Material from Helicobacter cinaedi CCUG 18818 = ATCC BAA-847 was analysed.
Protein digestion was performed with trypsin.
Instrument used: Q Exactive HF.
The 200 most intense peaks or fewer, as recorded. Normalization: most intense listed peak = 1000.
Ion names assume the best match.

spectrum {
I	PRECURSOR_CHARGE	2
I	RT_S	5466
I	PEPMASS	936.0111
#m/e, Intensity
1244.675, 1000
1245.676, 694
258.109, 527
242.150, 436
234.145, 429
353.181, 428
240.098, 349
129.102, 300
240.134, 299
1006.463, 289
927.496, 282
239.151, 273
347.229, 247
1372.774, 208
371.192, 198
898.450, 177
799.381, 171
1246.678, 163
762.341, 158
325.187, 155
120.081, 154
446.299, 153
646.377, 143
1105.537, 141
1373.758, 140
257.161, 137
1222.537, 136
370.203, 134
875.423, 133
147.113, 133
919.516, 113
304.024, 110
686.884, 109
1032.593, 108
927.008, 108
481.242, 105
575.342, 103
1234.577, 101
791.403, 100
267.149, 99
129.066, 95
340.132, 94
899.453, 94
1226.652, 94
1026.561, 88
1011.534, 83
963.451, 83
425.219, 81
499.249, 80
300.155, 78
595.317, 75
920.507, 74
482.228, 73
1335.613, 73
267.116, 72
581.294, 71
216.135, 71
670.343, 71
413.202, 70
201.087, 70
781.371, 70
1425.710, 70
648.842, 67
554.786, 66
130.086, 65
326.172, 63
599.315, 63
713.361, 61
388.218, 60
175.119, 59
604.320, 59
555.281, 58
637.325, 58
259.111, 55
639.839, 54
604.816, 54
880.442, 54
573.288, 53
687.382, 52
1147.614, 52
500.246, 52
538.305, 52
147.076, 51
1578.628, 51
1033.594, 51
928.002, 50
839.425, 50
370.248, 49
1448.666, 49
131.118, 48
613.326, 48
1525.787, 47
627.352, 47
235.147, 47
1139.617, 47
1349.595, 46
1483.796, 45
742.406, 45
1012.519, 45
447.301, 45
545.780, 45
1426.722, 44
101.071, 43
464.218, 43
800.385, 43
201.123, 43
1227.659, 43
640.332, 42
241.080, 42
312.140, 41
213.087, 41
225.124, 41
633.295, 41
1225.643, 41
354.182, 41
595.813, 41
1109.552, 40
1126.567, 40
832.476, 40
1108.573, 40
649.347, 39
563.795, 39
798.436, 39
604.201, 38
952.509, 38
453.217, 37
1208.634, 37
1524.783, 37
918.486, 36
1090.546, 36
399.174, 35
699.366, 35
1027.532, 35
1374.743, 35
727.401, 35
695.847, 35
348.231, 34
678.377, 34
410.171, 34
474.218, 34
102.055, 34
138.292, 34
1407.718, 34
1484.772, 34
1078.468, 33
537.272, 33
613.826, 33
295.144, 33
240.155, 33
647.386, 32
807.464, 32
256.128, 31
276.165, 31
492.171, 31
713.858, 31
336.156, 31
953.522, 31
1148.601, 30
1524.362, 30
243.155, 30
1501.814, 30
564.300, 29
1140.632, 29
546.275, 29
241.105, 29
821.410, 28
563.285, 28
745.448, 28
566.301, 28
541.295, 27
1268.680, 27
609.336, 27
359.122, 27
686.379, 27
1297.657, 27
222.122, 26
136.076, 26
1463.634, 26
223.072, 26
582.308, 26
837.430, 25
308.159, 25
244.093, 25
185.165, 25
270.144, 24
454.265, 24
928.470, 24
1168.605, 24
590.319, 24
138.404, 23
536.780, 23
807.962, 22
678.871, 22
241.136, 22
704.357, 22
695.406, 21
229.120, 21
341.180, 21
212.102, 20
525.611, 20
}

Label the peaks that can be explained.
147.113 [y1], 234.145 [y2], 347.229 [y3], 446.299 [y4], 575.342 [y5], 646.377 [y6], 745.448 [y7], 832.476 [y8], 919.516 [y9], 1032.593 [y10], 1147.614 [y11], 1244.675 [y12], 1372.774 [y13], 686.884 [y13++], 807.464 [y15++], 258.109 [b2], 371.192 [b3], 499.249 [b4], 627.352 [b5], 839.425 [b7], 952.509 [b8], 1126.567 [b10], 563.795 [b10++], 1225.643 [b11], 613.326 [b11++], 648.842 [b12++], 1425.710 [b13], 713.361 [b13++], 1524.783 [b14], 129.102 [y1-H2O], 130.086 [y1-NH3], 216.135 [y2-H2O], 1226.652 [y12-H2O], 678.377 [y13-NH3++], 1483.796 [y14-NH3], 742.406 [y14-NH3++], 240.098 [b2-H2O], 241.080 [b2-NH3], 353.181 [b3-H2O], 481.242 [b4-H2O], 482.228 [b4-NH3], 609.336 [b5-H2O], 821.410 [b7-H2O], 1108.573 [b10-H2O], 1109.552 [b10-NH3], 554.786 [b10-H2O++], 604.320 [b11-H2O++], 639.839 [b12-H2O++], 640.332 [b12-NH3++], 1407.718 [b13-H2O], 704.357 [b13-H2O++], 102.055 [a1], 927.008 [prec-H2O++], 927.496 [prec-NH3++], 201.087 [internal-AE], 201.123 [internal-IS], 213.087 [internal-PD], 229.120 [internal-DI], 242.150 [internal-QL], 257.161 [internal-QK], 300.155 [internal-VAE], 326.172 [internal-PDI], 341.180 [internal-KPD], 413.202 [internal-PDIS], 454.265 [internal-KPDI], 101.071 [immonium Q], 235.147 [y2 13C], 243.155 [internal-QL 13C], 259.111 [b2 13C], 348.231 [y3 13C], 354.182 [b3-H2O 13C], 447.301 [y4 13C], 564.300 [b10++ 13C], 604.816 [b11-H2O++ 13C], 613.826 [b11++ 13C], 647.386 [y6 13C], 649.347 [b12++ 13C], 687.382 [y13++ 13C], 713.858 [b13++ 13C], 807.962 [y15++ 13C], 928.002 [prec-NH3++ 13C], 1033.594 [y10 13C], 1227.659 [y12-H2O 13C], 1245.676 [y12 13C], 1246.678 [y12 13C2], 1426.722 [b13 13C], 1525.787 [b14 13C]

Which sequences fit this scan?
#1 EQLQKPDISSVAEVISK (99%)
Looks chimeric with: FFDNDEVMIENNETR, charge 2, m/z 936.91; its peaks: 175.119 [y1], 276.165 [y2], 295.144 [b2], 410.171 [b3], 633.295 [y5], 762.341 [y6], 875.423 [y7], 1006.463 [y8], 1105.537 [y9], 1234.577 [y10], 1349.595 [y11], 1463.634 [y12]